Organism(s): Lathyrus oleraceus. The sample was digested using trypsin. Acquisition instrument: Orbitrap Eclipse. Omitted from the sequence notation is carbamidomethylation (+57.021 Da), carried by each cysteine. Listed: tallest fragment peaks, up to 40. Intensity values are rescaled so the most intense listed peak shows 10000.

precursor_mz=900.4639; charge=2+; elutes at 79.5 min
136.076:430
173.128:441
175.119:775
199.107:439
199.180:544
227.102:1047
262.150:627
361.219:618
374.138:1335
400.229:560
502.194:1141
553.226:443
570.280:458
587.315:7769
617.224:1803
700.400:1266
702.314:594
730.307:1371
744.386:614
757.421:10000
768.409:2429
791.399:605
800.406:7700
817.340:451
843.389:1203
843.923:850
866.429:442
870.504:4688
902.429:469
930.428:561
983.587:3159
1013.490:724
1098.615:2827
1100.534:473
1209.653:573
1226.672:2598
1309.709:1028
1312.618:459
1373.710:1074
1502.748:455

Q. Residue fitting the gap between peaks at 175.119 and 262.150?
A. A residue mass of 87.032, that of serine (S), matches the observed gap of 87.031.

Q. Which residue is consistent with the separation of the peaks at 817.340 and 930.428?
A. A residue mass of 113.084, that of leucine or isoleucine (L/I), matches the observed gap of 113.088.

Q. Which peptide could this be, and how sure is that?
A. ISPEM(+15.99)QDLIGLPEVSR - 0.99

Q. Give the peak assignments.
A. 173.128 (a2), 175.119 (y1), 199.107 (internal-PE-CO), 227.102 (internal-PE), 262.150 (y2), 361.219 (y3), 374.138 (internal-PEM(+15.99)), 502.194 (internal-PEM(+15.99)Q), 587.315 (y5), 617.224 (internal-PEM(+15.99)QD), 700.400 (y6), 702.314 (b6), 730.307 (internal-PEM(+15.99)QDL), 757.421 (y7), 768.409 (y14-CH4SO++), 791.399 (y14-H2O++), 800.406 (y14++), 817.340 (b7), 843.923 (y15++), 866.429 (b8-CH4SO), 870.504 (y8), 902.429 (a8), 930.428 (b8), 983.587 (y9), 1098.615 (y10), 1100.534 (b10), 1209.653 (y11-NH3), 1226.672 (y11), 1309.709 (y12-CH4SO), 1373.710 (y12), 1502.748 (y13)

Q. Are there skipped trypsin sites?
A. The peptide contains none.

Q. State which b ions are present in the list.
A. b6, b7, b8 and b10.